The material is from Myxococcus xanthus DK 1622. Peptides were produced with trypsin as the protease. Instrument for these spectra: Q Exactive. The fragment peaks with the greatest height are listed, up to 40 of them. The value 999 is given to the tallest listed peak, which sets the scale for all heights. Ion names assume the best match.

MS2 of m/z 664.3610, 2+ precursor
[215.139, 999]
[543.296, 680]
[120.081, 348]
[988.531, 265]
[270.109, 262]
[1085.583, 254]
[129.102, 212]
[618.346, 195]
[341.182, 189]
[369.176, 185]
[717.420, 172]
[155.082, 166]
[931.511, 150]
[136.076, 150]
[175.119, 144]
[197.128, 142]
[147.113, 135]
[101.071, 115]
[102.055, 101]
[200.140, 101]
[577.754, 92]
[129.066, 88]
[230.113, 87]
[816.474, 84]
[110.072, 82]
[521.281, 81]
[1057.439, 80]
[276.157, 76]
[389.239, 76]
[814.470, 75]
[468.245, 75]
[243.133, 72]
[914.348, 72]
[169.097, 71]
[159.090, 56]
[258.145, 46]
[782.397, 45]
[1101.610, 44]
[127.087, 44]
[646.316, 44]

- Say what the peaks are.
  101.07,Imm-Q
102.06,a1
127.09,internal PG-CO
129.10,y1-H2O
147.11,y1
155.08,internal PG
215.14,a2
230.11,internal TQ
243.13,b2
258.15,y2-H2O
270.11,internal PGD
276.16,y2
369.18,internal PGDV
389.24,y3
468.25,internal PGDVV
543.30,y10++
618.35,y5
717.42,y6
816.47,y7
931.51,y8
988.53,y9
1085.58,y10

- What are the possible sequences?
  EIPGDVVTQLEK
ID confidence: very strong
Runners-up: none

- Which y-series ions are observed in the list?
  y1, y2, y3, y5, y6, y7, y8, y9 and y10.